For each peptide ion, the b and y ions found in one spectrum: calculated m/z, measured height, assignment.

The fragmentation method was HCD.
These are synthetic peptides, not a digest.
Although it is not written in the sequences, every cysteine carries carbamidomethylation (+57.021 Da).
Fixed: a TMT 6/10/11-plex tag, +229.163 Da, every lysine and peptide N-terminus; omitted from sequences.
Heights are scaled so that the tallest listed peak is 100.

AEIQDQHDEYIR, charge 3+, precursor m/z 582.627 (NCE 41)
```text
175.119 60 <y1>
288.203 7 <y2>
301.207 19 <b1>
416.701 17 <y6 2+>
430.250 100 <b2>
451.266 22 <y3>
526.272 2 <b7 2+>
543.334 41 <b3>
580.309 40 <y4>
583.786 12 <b8 2+>
648.307 4 <b9 2+>
671.393 15 <b4>
695.336 57 <y5>
786.419 52 <b5>
832.395 20 <y6>
914.478 11 <b6>
960.453 5 <y7>
1075.480 6 <y8>
1203.539 3 <y9>
```

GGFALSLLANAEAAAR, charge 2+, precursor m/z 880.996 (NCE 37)
```text
175.119 75 <y1>
246.156 9 <y2>
287.192 26 <b1>
317.193 10 <y3>
344.213 37 <b2>
388.230 76 <y4>
491.282 69 <b3>
517.273 10 <y5>
562.319 100 <b4>
588.310 16 <y6>
675.403 68 <b5>
702.353 18 <y7>
762.435 76 <b6>
773.390 41 <y8>
875.519 71 <b7>
886.474 38 <y9>
988.603 47 <b8>
999.558 27 <y10>
1059.640 28 <b9>
1086.590 66 <y11>
1173.683 16 <b10>
1199.674 36 <y12>
1244.720 9 <b11>
1270.711 33 <y13>
1373.763 13 <b12>
1417.780 11 <y14>
1444.800 6 <b13>
1474.801 13 <y15>
1515.837 4 <b14>
1586.874 12 <b15>
```

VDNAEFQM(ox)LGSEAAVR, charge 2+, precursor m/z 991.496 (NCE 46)
```text
175.119 82 <y1>
274.187 11 <y2>
329.239 39 <b1>
345.224 12 <y3>
416.262 46 <y4>
444.266 100 <b2>
545.304 14 <y5>
558.308 53 <b3>
629.346 42 <b4>
632.336 7 <y6>
689.358 14 <y7>
758.388 87 <b5>
802.442 13 <y8>
905.457 22 <b6>
1033.515 13 <b7>
```

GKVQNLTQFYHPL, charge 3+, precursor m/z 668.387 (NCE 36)
```text
229.155 94 <y2>
322.728 1 <b2 2+>
366.214 6 <y3>
372.263 3 <b3 2+>
436.292 7 <b4 2+>
493.313 19 <b5 2+>
549.855 19 <b6 2+>
600.379 33 <b7 2+>
644.450 2 <b2>
664.409 100 <b8 2+>
737.943 57 <b9 2+>
743.518 1 <b3>
819.474 14 <b10 2+>
871.577 1 <b4>
888.004 2 <b11 2+>
985.620 2 <b5>
1098.703 2 <b6>
1199.751 2 <b7>
1327.810 2 <b8>
1474.878 2 <b9>
1637.942 1 <b10>
```

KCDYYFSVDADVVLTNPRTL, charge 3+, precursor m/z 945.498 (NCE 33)
```text
132.102 3 <y1>
294.218 3 <b1 2+>
374.233 4 <b2 2+>
431.746 100 <b3 2+>
486.303 28 <y4>
513.278 26 <b4 2+>
587.428 9 <b1>
594.810 61 <b5 2+>
600.346 14 <y5>
668.344 51 <b6 2+>
701.394 29 <y6>
711.860 45 <b7 2+>
761.394 14 <b8 2+>
814.478 47 <y7>
818.908 59 <b9 2+>
823.941 9 <y15 2+>
854.426 10 <b10 2+>
862.486 9 <b3>
911.940 69 <b11 2+>
913.547 46 <y8>
961.474 18 <b12 2+>
1011.008 8 <b13 2+>
1012.615 21 <y9>
1067.550 6 <b14 2+>
1127.642 19 <y10>
1188.612 7 <b5>
1198.679 19 <y11>
1313.706 22 <y12>
1412.774 7 <y13>
1499.806 8 <y14>
```

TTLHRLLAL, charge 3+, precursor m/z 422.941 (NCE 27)
```text
132.102 28 <y1>
203.139 12 <y2>
331.218 2 <b1>
341.708 2 <b4 2+>
361.737 9 <y6 2+>
419.758 20 <b5 2+>
432.266 15 <b2>
476.301 23 <b6 2+>
532.843 69 <b7 2+>
545.350 9 <b3>
568.361 100 <b8 2+>
585.408 8 <y5>
722.467 7 <y6>
```

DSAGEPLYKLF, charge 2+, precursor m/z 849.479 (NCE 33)
```text
345.197 37 <b1>
432.229 18 <b2>
503.266 19 <b3>
505.318 2 <y6 2+>
560.288 15 <b4>
636.428 20 <y3>
689.330 85 <b5>
710.398 100 <b9 2+>
766.940 79 <b10 2+>
786.383 6 <b6>
799.492 18 <y4>
899.467 16 <b7>
912.576 3 <y5>
1009.628 62 <y6>
1062.531 10 <b8>
1138.671 4 <y7>
1195.692 14 <y8>
1266.729 6 <y9>
1353.762 11 <y10>
```

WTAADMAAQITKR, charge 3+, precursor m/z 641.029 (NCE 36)
```text
175.119 92 <y1>
416.250 33 <b1>
517.297 17 <b2>
574.345 83 <y8 2+>
588.334 25 <b3>
633.424 8 <y3>
659.371 17 <b4>
667.377 8 <y10 2+>
702.895 33 <y11 2+>
753.419 58 <y12 2+>
774.398 100 <b5>
873.984 25 <b12 2+>
905.439 17 <b6>
945.604 17 <y6>
976.476 17 <b7>
1016.641 17 <y7>
1047.513 17 <b8>
1147.682 8 <y8>
```

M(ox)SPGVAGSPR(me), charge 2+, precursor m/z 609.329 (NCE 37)
```text
189.135 24 <y1>
286.187 23 <y2>
373.219 4 <y3>
377.206 25 <b1>
377.714 4 <y8 2+>
421.230 3 <y9 2+>
430.241 6 <y4>
464.238 15 <b2>
501.278 10 <y5>
618.312 4 <b4>
657.368 8 <y7>
717.380 12 <b5>
754.421 100 <y8>
788.417 7 <b6>
841.453 58 <y9>
845.439 6 <b7>
932.471 19 <b8>
```

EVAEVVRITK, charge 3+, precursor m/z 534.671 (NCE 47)
```text
359.213 47 <b1>
373.758 3 <y4 2+>
376.276 31 <y1>
458.281 33 <b2>
472.826 12 <y6 2+>
477.323 50 <y2>
506.803 13 <b7 2+>
529.318 41 <b3>
572.866 5 <y8 2+>
590.407 32 <y3>
613.869 3 <b9 2+>
622.400 12 <y9 2+>
658.361 100 <b4>
757.429 38 <b5>
856.498 11 <b6>
1243.794 3 <y9>
```

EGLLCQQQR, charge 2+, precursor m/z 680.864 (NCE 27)
```text
175.119 65 <y1>
303.178 10 <y2>
359.213 92 <b1>
416.234 18 <b2>
431.236 10 <y3>
529.318 61 <b3>
559.295 16 <y4>
642.402 100 <b4>
719.325 44 <y5>
802.433 52 <b5>
832.409 39 <y6>
930.492 44 <b6>
945.493 13 <y7>
1002.515 95 <y8>
1058.550 39 <b7>
1186.609 48 <b8>
```

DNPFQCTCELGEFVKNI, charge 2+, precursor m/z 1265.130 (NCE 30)
```text
345.197 63 <b1>
459.240 68 <b2>
603.403 67 <y3>
702.471 17 <y4>
703.361 28 <b4>
831.420 49 <b5>
849.540 26 <y5>
991.451 17 <b6>
1035.604 33 <y7>
1036.013 21 <y15 2+>
1093.035 14 <y16 2+>
1142.561 100 <b15 2+>
1148.688 32 <y8>
1199.582 92 <b16 2+>
1277.730 19 <y9>
1494.656 22 <b10>
1538.809 25 <y11>
1680.719 15 <b12>
1698.839 22 <y12>
```

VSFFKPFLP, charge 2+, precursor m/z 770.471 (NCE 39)
```text
116.071 5 <y1>
229.155 5 <y2>
329.239 34 <b1>
416.271 17 <b2>
473.276 3 <y4>
534.336 67 <b5 2+>
563.339 17 <b3>
582.863 10 <b6 2+>
656.397 100 <b7 2+>
710.407 19 <b4>
712.939 53 <b8 2+>
830.534 5 <y5>
977.602 2 <y6>
1067.665 5 <b5>
1124.671 1 <y7>
1211.703 4 <y8>
1311.786 1 <b7>
```